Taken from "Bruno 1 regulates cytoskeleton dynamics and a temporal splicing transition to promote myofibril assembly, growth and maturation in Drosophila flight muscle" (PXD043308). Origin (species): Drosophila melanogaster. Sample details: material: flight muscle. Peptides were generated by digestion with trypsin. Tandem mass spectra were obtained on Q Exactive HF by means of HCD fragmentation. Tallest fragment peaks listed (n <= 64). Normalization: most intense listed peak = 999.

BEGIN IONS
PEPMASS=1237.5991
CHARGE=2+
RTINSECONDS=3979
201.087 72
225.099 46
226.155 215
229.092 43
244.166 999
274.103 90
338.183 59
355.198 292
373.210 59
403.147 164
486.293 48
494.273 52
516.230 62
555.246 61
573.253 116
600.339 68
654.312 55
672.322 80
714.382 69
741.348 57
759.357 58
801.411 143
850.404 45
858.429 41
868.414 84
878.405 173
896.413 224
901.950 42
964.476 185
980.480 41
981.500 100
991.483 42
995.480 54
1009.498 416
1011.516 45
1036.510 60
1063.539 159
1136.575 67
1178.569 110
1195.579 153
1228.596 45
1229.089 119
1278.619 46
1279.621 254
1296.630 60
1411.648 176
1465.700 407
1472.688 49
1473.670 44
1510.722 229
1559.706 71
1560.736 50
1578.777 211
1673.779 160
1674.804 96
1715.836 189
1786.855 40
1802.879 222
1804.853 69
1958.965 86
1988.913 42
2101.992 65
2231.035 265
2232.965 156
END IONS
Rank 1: SDAELGVSHLWTDVYSNNLEPK (prob. 99%)
Modified residues: none | Formula: C109H164N28O38 | Precursor error: +3.0 ppm | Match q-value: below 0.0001 | Protein match: Pyruvate dehydrogenase E1 component subunit alpha (Pdha1, Q7KVX1) | Position in protein: 402-423 | Taxon: Drosophila melanogaster | Measured neutral mass: 2473.184 Da
Fragment annotation:
201.087 → int. AE
225.099 → int. SH
226.155 → y(2)-18
229.092 → int. NN
244.166 → y(2)
274.103 → b(3)
338.183 → int. SHL
355.198 → y(3)-18
373.210 → y(3)
403.147 → b(4)
486.293 → y(4)
516.230 → b(5)
555.246 → b(6)-18
573.253 → b(6)
600.339 → y(5)
654.312 → b(7)-18
672.322 → b(7)
714.382 → y(6)
741.348 → b(8)-18
759.357 → b(8)
801.411 → y(7)
858.429 → y(14)(2+)
868.414 → a(9)
878.405 → b(9)-18
896.413 → b(9)
901.950 → y(15)(2+)
964.476 → y(8)
981.500 → a(10)
991.483 → b(10)-18
1009.498 → b(10)
1063.539 → y(9)
1136.575 → y(20)(2+)
1178.569 → y(10)
1195.579 → b(11)
1228.596 → p-18(2+)
1229.089 → p-17(2+)
1278.619 → b(12)-18
1279.621 → y(11)
1296.630 → b(12)
1411.648 → b(13)
1465.700 → y(12)
1510.722 → b(14)
1578.777 → y(13)
1673.779 → b(15)
1715.836 → y(14)
1802.879 → y(15)
1958.965 → y(17)
1988.913 → b(18)
2101.992 → b(19)
2231.035 → b(20)